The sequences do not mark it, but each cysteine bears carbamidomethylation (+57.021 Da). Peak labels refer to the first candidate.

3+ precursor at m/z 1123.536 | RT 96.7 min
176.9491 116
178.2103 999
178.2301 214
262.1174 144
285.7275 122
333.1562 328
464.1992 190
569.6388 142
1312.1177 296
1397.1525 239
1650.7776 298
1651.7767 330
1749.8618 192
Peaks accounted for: y13 = 1650.78; y14 +V = 1749.86; b2 +NF = 262.12; b3 +A = 333.16; b4 +M = 464.20; y13 13C = 1651.78
Putative peptide: NFAMIGLGCGEGGEIIVTDMDTIEK[GG]SNLNR
Est. probability: 0.60

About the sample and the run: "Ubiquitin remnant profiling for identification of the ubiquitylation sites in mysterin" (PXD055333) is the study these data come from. Organism(s): Homo sapiens. Experimental condition: strain: HEK293T; material: cells; genotype: mysterin RING finger and RZ finger mutant (H4014N/H4509A) overexpression; extract: K-ε-GG ubiquitin remnant peptide enrichment. Peptides were generated by digestion with trypsin. Instrument: Orbitrap Fusion Lumos (fragmentation by HCD).